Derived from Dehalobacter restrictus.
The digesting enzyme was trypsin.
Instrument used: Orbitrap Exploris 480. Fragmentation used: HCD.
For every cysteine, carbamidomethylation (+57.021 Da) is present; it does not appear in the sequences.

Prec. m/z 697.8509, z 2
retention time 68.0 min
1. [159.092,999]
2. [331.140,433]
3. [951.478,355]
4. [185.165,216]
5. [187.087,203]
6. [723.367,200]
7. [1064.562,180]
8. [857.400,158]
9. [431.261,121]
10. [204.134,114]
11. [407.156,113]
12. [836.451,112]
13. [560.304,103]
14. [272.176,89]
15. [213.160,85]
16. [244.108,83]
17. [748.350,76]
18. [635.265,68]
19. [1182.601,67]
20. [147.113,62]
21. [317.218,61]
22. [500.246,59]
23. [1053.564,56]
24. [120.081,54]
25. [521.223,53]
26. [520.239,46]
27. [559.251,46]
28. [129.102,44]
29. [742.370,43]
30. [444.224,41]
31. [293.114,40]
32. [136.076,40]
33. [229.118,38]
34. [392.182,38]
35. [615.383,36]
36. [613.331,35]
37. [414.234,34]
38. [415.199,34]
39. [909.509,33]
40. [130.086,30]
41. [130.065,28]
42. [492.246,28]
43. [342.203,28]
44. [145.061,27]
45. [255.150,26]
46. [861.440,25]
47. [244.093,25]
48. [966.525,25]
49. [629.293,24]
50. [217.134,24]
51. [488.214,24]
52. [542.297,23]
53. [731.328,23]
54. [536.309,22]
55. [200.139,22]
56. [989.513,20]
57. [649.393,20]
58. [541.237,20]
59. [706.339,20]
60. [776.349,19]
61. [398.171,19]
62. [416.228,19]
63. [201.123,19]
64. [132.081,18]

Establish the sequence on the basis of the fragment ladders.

Given a precursor m/z of 697.8509 and a charge of 2+, the neutral mass equals 1393.687 Da.

y series, read from the C-terminus, beginning at water plus a proton (19.018):
y1 147.113: +128.095 = K
y2 204.134: +57.021 = G
y3 317.218: +113.084 = L/I
y4 431.261: +114.043 = N
y5 560.304: +129.043 = E
y6 723.367: +163.063 = Y
y7 836.451: +113.084 = L/I
y8 951.478: +115.027 = D
y9 1064.562: +113.084 = L/I
The last y ion falls 330.13 short of MH+, which corresponds to a gap that this step does not resolve

In the b series, reading runs from the N-terminus and begins at a proton (1.007):
b2 145.061: +144.054 = a gap that fits G + S (order open)
b3 331.140: +186.079 = W
b4 444.224: +113.084 = L/I
b5 559.251: +115.027 = D

The steps fix (144.054 Da)WLDLYENLGK, where a mass stands for residues that they leave open. Each L may be isoleucine.

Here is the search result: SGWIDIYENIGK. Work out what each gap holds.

144.054 = SG (calculated 144.053)
Whole peptide: calculated 1393.688 Da, measured 1393.687.

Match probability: 99%
Fragment matches:
* 129.102 = y1-H2O
* 130.086 = y1-NH3
* 136.076 = immonium Y
* 145.061 = b2
* 147.113 = y1
* 159.092 = immonium W
* 201.123 = ID-CO internal
* 204.134 = y2
* 229.118 = ID internal
* 244.093 = EN internal
* 244.108 = GW internal
* 293.114 = YE internal
* 317.218 = y3
* 331.140 = b3
* 392.182 = DIY internal
* 407.156 = YEN internal
* 414.234 = y4-NH3
* 415.199 = WID internal
* 416.228 = a4
* 431.261 = y4
* 444.224 = b4
* 520.239 = IYEN internal
* 521.223 = DIYE internal
* 541.237 = b5-H2O
* 542.297 = y5-H2O
* 559.251 = b5
* 560.304 = y5
* 706.339 = y6-NH3
* 723.367 = y6
* 836.451 = y7
* 951.478 = y8
* 1064.562 = y9
Probably co-isolated: VIESGPYLEIFK/2 at m/z 697.88, with b2 213.160, b3 342.203, y4 536.309, y5 649.393, y7 909.509, y8 966.525, y9 1053.564, y10 1182.601